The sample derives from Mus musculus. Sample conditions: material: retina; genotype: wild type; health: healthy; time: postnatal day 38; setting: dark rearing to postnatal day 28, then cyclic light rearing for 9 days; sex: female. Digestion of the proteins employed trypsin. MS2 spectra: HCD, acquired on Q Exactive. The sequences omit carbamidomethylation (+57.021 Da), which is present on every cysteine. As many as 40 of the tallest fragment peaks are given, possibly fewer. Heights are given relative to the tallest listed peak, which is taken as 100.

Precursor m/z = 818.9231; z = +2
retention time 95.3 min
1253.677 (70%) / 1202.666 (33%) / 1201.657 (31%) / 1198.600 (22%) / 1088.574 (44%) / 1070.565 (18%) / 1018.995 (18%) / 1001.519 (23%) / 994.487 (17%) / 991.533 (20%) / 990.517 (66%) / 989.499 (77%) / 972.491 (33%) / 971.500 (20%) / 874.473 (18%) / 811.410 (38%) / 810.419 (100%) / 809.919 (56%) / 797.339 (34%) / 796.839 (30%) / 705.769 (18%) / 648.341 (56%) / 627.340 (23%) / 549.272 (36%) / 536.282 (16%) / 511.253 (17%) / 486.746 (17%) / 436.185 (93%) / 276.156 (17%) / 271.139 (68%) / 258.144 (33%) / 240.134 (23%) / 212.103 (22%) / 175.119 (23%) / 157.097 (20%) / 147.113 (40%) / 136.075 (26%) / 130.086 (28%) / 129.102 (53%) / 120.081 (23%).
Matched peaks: 120.081 (immonium F) | 129.102 (y1-H2O) | 130.086 (y1-NH3) | 147.113 (y1) | 212.103 (b2-H2O) | 258.144 (y2-H2O) | 276.156 (y2) | 436.185 (y3) | 486.746 (b8-NH3++) | 536.282 (b9-NH3++) | 549.272 (y4) | 648.341 (y5) | 809.919 (p-H2O++) | 810.419 (p-NH3++) | 874.473 (b7) | 971.500 (b8-H2O) | 972.491 (b8-NH3) | 989.499 (b8) | 1070.565 (b9-H2O) | 1088.574 (b9) | 1201.657 (b10) | 1202.666 (b10 M+1)
ID: QTFERLVDVICEK
Est. probability: 0.99
PTMs: only the fixed ones; Calculated monoisotopic mass: 1635.8290 Da; Precursor error: +1.6 ppm; Bonds covered: 6 of 12; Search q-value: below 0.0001; Protein match: Ras-related protein Rab-3A (Rab3a, P63011); Position in protein: 174-186; Measured neutral mass: 1635.832 Da; Residues whose order the peaks leave open: Q1-V7